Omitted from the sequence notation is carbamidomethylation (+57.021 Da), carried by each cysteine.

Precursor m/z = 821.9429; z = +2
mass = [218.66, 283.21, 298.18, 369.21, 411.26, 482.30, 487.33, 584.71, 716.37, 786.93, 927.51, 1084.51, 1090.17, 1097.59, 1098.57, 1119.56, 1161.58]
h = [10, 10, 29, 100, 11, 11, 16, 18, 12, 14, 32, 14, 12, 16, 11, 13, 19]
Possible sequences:
1) APK[+72.0211]ISM[+15.9949]PEVDLNLK (40%)
Precursor neutral mass: 1641.871 Da
Interpreted peaks:
369.21	b3
927.51	y8
298.18	int(PK[+72.0211])
1161.58	y10
487.33	y4
716.37	b6
482.30	b4
411.26	int(PK[+72.0211]I)

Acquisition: The sample was obtained from Homo sapiens. Sample conditions: strain: HepG2; material: cells; health: hepatoblastoma; genotype: SIRT1 knockout; extract: lysine lactylation peptide enrichment (pan anti-Kla). The proteins had been digested by trypsin. The measurements used Q Exactive HF as the mass spectrometer and HCD for fragmentation.